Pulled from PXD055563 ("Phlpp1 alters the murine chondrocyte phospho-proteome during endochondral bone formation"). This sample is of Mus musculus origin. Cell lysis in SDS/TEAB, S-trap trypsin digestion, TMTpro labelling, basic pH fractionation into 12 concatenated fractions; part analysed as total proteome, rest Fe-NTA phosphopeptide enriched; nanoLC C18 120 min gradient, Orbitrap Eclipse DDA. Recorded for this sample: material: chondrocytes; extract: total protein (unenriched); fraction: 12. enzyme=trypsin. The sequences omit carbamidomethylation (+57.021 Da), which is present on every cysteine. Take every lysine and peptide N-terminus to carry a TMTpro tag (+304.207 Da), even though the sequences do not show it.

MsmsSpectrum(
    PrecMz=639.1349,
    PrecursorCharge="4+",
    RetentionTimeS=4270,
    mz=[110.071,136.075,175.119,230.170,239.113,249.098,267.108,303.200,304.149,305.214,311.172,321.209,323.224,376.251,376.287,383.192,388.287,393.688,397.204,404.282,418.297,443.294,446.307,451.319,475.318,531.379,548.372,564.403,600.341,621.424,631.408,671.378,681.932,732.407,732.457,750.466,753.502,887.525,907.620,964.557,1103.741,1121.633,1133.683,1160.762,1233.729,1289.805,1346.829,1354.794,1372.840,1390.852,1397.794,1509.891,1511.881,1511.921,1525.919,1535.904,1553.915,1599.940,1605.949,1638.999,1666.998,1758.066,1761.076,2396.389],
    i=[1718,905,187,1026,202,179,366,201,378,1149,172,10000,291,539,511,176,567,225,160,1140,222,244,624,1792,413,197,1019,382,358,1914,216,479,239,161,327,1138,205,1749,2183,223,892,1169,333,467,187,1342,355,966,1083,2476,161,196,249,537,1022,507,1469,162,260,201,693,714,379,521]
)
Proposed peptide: AVKPVGETYIHEGLK
P(correct): 0.99
Molecular formula: C99[13C]21H196N22[15N]6O31 | Theoretical neutral mass: 2552.5148 Da | Error: -1.7 ppm | Explained intensity: 50% | Bonds covered: 13 of 14 | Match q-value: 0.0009 | Protein match: Anthrax toxin receptor 2 (Antxr2, Q6DFX2) | Neutral mass: 2552.510 Da | Order taken from the database: P4-V5
Ion assignments: 451.32 [y1], 564.40 [y2], 621.42 [y3], 750.47 [y4], 887.53 [y5], 376.25 [b1], 475.32 [b2], 907.62 [b3], 1103.74 [b5], 1160.76 [b6], 1289.81 [b7], 1390.85 [b8], 1553.92 [b9], 1667.00 [b10], 732.46 [y4-18], 1372.84 [b8-18], 1535.90 [b9-18], 1525.92 [a9], 1639.00 [a10], 239.11 [int HE-28], 249.10 [int HE-18], 267.11 [int HE], 383.19 [int PVGE], 110.07 [immonium H], 136.08 [immonium Y], 305.21 [cleaved tag]